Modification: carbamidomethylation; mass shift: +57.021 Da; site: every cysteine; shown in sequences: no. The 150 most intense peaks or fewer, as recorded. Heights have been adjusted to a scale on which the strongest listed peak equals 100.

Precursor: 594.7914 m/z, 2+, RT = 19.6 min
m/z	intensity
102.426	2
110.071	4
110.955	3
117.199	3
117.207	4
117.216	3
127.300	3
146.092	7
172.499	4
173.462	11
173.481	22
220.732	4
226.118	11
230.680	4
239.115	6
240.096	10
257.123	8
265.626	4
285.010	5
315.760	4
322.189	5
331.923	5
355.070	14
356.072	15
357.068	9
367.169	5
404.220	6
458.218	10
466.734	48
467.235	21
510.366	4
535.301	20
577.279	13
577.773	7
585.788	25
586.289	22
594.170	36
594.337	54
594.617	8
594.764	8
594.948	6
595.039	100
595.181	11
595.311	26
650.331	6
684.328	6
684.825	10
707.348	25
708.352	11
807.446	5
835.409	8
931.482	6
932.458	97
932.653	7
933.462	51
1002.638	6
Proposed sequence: QQPQGN(+0.98)AAAFR (prob. 0.99)
Mods: deamidation on N6
Chemical formula: C50H77N17O17
Theoretical neutral mass: 1187.5683 Da
Backbone bonds with an ion: 6 of 10
Species: Schizosaccharomyces japonicus
Observed mass: 1187.568 Da
Ions assigned: internal-QP 226.118, b2-18 239.115, b2-17 240.096, b2 257.123, y2 322.189, y9-17^2+ 458.218, y9^2+ 466.734, y9^2+ isotope 467.235, y5 535.301, prec-18^2+ 585.788, prec-18^2+ isotope 586.289, y6 650.331, y7 707.348, y7 isotope 708.352, y8 835.409, y9 932.458, y9 isotope 933.462

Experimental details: Sample: Schizosaccharomyces japonicus. Recorded for this sample: material: vegetative cells; genotype: Pab2-TurboID fusion; treatment: bait: Pab2-TurboID proximity labeling; extract: streptavidin enrichment of biotinylated proteins. Digestion was done with trypsin. For these measurements the instrument was Orbitrap Fusion and fragmentation was done by HCD.